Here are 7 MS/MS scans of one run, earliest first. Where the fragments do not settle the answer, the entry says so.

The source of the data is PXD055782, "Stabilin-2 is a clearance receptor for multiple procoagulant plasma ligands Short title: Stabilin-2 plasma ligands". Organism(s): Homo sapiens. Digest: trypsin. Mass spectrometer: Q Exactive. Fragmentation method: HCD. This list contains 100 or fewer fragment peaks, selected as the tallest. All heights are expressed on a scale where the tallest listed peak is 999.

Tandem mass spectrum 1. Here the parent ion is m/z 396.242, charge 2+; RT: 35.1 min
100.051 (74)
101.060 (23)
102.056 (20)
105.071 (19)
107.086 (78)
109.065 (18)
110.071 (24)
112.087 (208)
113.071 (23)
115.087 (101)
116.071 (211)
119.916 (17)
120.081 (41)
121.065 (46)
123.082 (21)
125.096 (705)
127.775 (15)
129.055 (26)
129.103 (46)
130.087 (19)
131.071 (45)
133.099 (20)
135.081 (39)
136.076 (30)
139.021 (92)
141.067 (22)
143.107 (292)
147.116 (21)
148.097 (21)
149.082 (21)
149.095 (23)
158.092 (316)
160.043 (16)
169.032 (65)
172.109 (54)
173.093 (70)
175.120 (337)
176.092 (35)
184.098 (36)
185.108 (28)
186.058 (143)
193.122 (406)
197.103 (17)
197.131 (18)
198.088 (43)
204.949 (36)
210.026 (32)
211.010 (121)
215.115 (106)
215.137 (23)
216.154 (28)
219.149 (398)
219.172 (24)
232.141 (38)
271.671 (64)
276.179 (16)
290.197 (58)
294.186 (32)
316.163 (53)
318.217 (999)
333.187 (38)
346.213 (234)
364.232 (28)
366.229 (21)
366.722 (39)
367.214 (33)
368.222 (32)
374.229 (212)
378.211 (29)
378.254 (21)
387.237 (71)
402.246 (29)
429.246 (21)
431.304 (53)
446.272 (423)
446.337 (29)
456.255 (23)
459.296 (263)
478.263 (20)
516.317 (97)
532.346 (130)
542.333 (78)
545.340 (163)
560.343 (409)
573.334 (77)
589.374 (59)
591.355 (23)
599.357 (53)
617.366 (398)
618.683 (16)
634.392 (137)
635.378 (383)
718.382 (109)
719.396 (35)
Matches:
- VVFITGR, probability 0.60
- anything else, probability 0.40
Measured neutral mass: 790.469 Da
Peak annotations:
immonium R-NH3	112.087
immonium F	120.081
y1-NH3	158.092
y1	175.120
y2-NH3	215.115
y2	232.141
y3-NH3	316.163
a3	318.217
y3	333.187
b3	346.213
parent-H2O++	387.237
y4-NH3	429.246
a4	431.304
y4	446.272
b4	459.296
a5	532.346
b5-H2O	542.333
b5	560.343
a6	589.374
b6-H2O	599.357
b6	617.366

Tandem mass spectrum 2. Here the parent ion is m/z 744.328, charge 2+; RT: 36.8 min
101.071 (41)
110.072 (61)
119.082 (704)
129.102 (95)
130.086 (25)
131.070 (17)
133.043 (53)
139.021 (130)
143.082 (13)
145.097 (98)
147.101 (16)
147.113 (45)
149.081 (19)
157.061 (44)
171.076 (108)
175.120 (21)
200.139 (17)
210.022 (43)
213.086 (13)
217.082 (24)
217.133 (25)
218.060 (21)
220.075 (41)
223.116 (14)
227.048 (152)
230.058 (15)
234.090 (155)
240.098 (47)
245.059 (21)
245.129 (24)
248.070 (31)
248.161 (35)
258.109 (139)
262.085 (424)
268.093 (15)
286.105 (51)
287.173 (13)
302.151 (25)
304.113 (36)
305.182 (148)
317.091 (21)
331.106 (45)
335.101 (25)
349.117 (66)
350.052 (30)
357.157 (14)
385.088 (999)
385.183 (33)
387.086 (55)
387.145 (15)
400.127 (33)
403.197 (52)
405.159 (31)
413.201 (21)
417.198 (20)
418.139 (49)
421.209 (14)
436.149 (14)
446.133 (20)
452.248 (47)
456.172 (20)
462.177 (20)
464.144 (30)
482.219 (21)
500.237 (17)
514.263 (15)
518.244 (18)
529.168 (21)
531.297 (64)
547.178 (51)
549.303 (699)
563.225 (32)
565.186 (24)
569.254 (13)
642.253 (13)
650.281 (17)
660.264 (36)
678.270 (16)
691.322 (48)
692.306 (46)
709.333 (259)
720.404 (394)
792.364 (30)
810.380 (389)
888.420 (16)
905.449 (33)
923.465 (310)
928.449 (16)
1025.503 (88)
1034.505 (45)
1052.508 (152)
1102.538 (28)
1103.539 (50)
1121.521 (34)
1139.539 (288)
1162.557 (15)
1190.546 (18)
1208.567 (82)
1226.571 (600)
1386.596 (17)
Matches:
- TC[+57.0215]SSELTC[+57.0215]PFGTK, probability 0.99
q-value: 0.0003; Measured neutral mass: 1486.641 Da
Peak annotations:
y1-H2O	129.102
y1-NH3	130.086
immonium C(cam)	133.043
y1	147.113
internal SE	217.082
internal PF-CO	217.133
internal C[+57.0215]S-CO	220.075
internal C[+57.0215]S-H2O	230.058
a2	234.090
internal PF	245.129
internal C[+57.0215]S	248.070
y2	248.161
b2	262.085
internal SSE-H2O	286.105
y3-H2O	287.173
internal PFG	302.151
internal SSE	304.113
y3	305.182
internal C[+57.0215]SS-H2O	317.091
b3-H2O	331.106
internal C[+57.0215]SS	335.101
b3	349.117
internal PFGT	403.197
internal C[+57.0215]PF	405.159
internal SSEL	417.198
b4-H2O	418.139
b4	436.149
y4	452.248
internal C[+57.0215]PFG	462.177
internal C[+57.0215]SSE	464.144
y9-NH3++	518.244
y5-H2O	531.297
b5-H2O	547.178
y5	549.303
b5	565.186
a6	650.281
b6-H2O	660.264
b6	678.270
y6-H2O	691.322
y6-NH3	692.306
y6	709.333
y7-H2O	792.364
y7	810.380
y8-H2O	905.449
y8	923.465
y9-H2O	1034.505
y9	1052.508
y10-H2O	1121.521
y10	1139.539
y11-H2O	1208.567
y11	1226.571
y12	1386.596

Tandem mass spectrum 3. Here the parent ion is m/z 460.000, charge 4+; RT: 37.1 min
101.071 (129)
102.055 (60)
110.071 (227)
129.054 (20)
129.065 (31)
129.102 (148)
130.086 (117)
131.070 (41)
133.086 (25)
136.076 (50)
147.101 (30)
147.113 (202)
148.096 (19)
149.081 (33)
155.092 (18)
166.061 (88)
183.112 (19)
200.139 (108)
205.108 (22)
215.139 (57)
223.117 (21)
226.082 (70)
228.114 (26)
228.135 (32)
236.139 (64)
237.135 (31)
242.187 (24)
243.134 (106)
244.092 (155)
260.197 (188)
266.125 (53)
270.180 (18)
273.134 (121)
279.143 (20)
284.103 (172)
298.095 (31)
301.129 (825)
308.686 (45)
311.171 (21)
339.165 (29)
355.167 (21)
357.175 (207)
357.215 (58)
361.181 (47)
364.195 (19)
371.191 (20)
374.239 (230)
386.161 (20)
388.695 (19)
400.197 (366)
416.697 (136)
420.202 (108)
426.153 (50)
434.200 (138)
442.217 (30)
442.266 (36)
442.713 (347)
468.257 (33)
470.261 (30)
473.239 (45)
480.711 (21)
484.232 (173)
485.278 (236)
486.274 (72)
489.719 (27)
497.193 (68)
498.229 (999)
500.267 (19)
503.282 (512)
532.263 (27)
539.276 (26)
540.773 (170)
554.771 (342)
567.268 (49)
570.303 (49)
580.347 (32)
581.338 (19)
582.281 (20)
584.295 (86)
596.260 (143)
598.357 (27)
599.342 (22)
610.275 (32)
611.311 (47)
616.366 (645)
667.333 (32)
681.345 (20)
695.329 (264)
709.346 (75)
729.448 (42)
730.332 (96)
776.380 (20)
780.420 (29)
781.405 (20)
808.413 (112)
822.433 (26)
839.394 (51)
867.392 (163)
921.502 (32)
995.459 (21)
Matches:
- YHVVAC[+57.0215]HQLLLENLK, probability 0.99
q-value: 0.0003; Measured neutral mass: 1835.971 Da
Peak annotations:
immonium Q	101.071
immonium E	102.055
immonium H	110.071
y1-H2O	129.102
y1-NH3	130.086
immonium Y	136.076
y1	147.113
internal NL-CO	200.139
internal LE-CO	215.139
internal EN-H2O	226.082
internal NL	228.135
internal HV	237.135
y2-H2O	242.187
internal LE	243.134
internal EN	244.092
y2	260.197
internal HQ	266.125
internal VVA	270.180
a2	273.134
internal C[+57.0215]H	298.095
b2	301.129
y5++	308.686
internal LEN-H2O	339.165
internal LEN	357.175
y3-NH3	357.215
y3	374.239
b3	400.197
internal C[+57.0215]HQ	426.153
b7++	434.200
internal LLEN	470.261
b8-NH3++	489.719
internal AC[+57.0215]HQ	497.193
b8++	498.229
y4	503.282
b9++	554.771
b5	570.303
y5-H2O	598.357
y5-NH3	599.342
b10++	611.311
y5	616.366
y6	729.448
b6	730.332
a7	839.394
b7	867.392
b8	995.459

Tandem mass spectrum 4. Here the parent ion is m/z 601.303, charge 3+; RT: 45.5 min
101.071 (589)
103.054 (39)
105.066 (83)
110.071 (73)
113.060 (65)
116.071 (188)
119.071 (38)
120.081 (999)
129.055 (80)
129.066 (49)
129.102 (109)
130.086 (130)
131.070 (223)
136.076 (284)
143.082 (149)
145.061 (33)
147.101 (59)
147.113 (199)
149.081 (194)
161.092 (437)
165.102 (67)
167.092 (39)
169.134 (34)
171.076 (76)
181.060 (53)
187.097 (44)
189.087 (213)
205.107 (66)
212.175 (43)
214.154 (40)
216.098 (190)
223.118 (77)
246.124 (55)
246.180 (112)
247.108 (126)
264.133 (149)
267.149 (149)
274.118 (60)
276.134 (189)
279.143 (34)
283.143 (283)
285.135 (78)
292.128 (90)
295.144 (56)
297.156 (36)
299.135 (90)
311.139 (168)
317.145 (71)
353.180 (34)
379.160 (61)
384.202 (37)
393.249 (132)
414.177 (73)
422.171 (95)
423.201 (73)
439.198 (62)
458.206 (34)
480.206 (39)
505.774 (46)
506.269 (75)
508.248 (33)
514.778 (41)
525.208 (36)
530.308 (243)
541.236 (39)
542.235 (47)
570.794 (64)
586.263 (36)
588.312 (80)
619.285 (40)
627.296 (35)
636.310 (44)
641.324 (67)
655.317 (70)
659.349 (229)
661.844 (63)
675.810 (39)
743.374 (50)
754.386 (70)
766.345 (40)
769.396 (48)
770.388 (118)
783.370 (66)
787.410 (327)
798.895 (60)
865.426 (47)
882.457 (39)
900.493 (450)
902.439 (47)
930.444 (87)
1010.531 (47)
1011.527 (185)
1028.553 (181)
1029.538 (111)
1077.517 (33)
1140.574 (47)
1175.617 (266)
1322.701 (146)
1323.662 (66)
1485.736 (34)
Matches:
- TSQYFFQLQEHFVK, probability 0.99
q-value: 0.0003; Measured neutral mass: 1800.887 Da
Peak annotations:
immonium Q	101.071
immonium H	110.071
immonium F	120.081
y1-H2O	129.102
y1-NH3	130.086
immonium Y	136.076
y1	147.113
a2	161.092
b2-H2O	171.076
b2	189.087
internal SQ	216.098
y2	246.180
internal QY-CO	264.133
internal FF-CO	267.149
internal FQ	276.134
internal YF-CO	283.143
internal HF	285.135
internal QY	292.128
internal FF	295.144
b3-H2O	299.135
internal YF	311.139
b3	317.145
internal SQY	379.160
internal HFV	384.202
y3	393.249
internal EHF	414.177
internal FFQ	423.201
internal QYF	439.198
internal YFF	458.206
b4	480.206
y8-H2O++	505.774
y8-NH3++	506.269
internal LQEH	508.248
y8++	514.778
y4	530.308
internal QEHF	542.235
internal QYFF	586.263
y9++	588.312
y5	659.349
y10++	661.844
y11++	743.374
y6-H2O	769.396
y6-NH3	770.388
y6	787.410
y12-NH3++	798.895
y7	900.493
y8-H2O	1010.531
y8-NH3	1011.527
y8	1028.553
y9	1175.617
y10	1322.701
y11	1485.736

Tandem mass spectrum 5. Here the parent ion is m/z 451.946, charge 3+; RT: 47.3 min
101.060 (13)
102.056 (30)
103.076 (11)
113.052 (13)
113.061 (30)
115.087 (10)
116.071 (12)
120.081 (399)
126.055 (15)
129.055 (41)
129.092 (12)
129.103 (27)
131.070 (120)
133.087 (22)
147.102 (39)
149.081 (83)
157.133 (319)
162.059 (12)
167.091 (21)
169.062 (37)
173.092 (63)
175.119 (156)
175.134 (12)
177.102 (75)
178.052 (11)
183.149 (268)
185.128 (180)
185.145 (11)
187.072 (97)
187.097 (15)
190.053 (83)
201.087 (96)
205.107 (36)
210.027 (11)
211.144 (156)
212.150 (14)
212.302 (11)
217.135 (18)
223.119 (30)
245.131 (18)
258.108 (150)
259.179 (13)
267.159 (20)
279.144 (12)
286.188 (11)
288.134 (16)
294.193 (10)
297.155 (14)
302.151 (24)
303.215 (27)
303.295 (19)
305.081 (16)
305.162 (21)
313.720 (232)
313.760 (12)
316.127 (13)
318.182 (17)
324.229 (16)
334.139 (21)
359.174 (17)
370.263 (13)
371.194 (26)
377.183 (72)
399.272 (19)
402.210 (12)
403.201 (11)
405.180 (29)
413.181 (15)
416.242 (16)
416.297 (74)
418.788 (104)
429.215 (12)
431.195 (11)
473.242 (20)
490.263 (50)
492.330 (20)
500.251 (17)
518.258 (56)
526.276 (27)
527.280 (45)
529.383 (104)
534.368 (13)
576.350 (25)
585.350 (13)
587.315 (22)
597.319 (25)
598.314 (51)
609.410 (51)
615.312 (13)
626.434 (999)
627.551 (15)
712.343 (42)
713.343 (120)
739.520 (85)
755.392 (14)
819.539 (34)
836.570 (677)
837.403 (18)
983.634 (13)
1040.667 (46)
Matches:
- LAEGFPLPLLKR, probability 0.99
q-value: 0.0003; Measured neutral mass: 1352.816 Da
Peak annotations:
immonium E	102.056
immonium F	120.081
a2	157.133
internal EG-H2O	169.062
internal AE-CO	173.092
y1	175.119
internal PL-CO	183.149
b2	185.128
internal EG	187.072
internal AE	201.087
internal PL	211.144
internal PL M+1	212.150
internal AEG	258.108
y2-NH3	286.188
internal GFP	302.151
y2	303.215
y5++	313.720
internal EGF-H2O	316.127
internal LPL	324.229
internal EGF	334.139
y6++	370.263
b4	371.194
y3-NH3	399.272
y3	416.297
y7++	418.788
internal EGFP	431.195
a5	490.263
y8++	492.330
b5-H2O	500.251
b5	518.258
y4	529.383
internal PLPLL	534.368
y10-H2O++	576.350
y10++	585.350
a6	587.315
y5-NH3	609.410
b6	615.312
y5	626.434
y6	739.520
y7-NH3	819.539
y7	836.570
y8	983.634
y9	1040.667

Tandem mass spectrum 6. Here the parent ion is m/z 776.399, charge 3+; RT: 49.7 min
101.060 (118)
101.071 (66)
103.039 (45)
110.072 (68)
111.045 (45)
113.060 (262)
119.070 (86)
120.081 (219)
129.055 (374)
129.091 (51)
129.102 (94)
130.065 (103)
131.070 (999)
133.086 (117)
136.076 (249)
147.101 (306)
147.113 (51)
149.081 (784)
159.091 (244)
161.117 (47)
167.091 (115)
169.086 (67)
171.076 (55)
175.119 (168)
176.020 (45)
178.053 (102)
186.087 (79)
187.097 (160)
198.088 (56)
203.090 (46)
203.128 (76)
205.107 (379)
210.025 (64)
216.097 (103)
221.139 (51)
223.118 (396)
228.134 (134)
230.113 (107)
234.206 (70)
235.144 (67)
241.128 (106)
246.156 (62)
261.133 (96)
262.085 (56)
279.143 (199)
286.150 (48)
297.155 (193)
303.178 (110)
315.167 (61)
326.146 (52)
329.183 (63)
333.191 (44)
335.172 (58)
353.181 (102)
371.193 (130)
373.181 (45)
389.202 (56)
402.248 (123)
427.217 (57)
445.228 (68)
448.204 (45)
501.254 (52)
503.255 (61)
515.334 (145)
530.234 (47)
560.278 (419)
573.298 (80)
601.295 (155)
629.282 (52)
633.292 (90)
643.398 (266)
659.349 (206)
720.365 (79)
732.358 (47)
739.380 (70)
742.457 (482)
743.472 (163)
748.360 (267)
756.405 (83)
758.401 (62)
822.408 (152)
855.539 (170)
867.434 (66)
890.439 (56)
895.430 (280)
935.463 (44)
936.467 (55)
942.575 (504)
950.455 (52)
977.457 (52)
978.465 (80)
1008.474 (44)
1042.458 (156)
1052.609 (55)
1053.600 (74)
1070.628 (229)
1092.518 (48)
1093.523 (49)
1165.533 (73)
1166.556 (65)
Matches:
- SEREVFFM[+15.9949]NTQSIVQLVQR, probability 0.99
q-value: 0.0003; Measured neutral mass: 2326.175 Da
Peak annotations:
immonium Q	101.071
immonium F	120.081
y1	175.119
b3++	187.097
y2-NH3	286.150
y2	303.178
internal QSI	329.183
b3	373.181
y3	402.248
y4	515.334
a5	573.298
b5	601.295
b10++	629.282
y5	643.398
a6	720.365
y6	742.457
b6	748.360
y7	855.539
a7	867.434
b7	895.430
y8	942.575
b8-CH4SO	978.465
b8	1042.458
y9-H2O	1052.609
y9-NH3	1053.600
y9	1070.628
b9-CH4SO	1092.518
b9-CH4SO M+1	1093.523

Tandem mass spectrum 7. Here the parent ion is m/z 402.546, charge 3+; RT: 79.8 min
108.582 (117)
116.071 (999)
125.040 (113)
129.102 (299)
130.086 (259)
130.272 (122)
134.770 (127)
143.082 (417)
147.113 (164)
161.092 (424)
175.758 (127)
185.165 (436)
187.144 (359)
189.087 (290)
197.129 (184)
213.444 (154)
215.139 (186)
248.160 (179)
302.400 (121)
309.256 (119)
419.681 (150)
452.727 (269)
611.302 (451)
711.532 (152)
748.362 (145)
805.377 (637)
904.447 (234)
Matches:
- STLVGHDTFTK, probability 0.90
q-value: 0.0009; Measured neutral mass: 1204.616 Da
Peak annotations:
y2-NH3++	116.071
y1-H2O	129.102
y1-NH3	130.086
y1	147.113
a2	161.092
internal TL-CO	187.144
b2	189.087
internal TL-H2O	197.129
internal TL	215.139
y2	248.160
y8++	452.727
y5	611.302
y6	748.362
y7	805.377
y8	904.447